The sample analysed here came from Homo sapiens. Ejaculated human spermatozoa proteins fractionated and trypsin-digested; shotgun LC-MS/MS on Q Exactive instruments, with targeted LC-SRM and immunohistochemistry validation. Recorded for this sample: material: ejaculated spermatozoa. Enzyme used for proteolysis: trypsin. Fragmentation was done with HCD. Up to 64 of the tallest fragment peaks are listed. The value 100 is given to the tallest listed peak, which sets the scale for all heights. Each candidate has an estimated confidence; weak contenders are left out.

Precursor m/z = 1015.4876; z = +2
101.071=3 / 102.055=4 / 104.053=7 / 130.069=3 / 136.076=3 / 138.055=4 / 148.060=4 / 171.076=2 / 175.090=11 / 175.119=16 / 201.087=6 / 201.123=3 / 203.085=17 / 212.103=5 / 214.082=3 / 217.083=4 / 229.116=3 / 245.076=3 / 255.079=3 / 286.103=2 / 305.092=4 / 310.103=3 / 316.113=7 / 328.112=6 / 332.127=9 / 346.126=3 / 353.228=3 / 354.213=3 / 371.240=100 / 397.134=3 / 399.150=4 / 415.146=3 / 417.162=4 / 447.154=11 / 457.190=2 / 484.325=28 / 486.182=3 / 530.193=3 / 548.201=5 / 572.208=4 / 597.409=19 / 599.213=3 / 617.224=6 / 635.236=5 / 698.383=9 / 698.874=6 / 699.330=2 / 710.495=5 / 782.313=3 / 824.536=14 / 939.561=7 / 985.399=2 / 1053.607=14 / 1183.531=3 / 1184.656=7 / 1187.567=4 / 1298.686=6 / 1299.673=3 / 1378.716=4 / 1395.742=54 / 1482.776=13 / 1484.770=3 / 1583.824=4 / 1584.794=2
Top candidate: MAEDTSPNMNDNILLPVR
Certainty: high
Other candidates: -
PTMs: none
Calculated mass: 2028.9609 Da
Explained intensity: 81%
Backbone bonds with an ion: 15 of 17
Species: Homo sapiens
Neutral mass: 2028.961 Da
Ion assignments:
y1 175.119
y3 371.240
y4 484.325
y5 597.409
y6 710.495
y7 824.536
y8 939.561
y9 1053.607
y10 1184.656
y11 1298.686
y12 1395.742
y13 1482.776
y14 1583.824
b2 203.085
b3 332.127
b4 447.154
b5 548.201
b6 635.236
y3-H2O 353.228
y3-NH3 354.213
y12-NH3 1378.716
b5-H2O 530.193
b6-H2O 617.224
a2 175.090
int. AE 201.087
int. PN 212.103
int. DT 217.083
int. ED 245.076
int. AED 316.113
int. EDT-H2O 328.112
int. EDT 346.126
int. AEDT 417.162
int. PNMN 457.190
E immonium 102.055
M immonium 104.053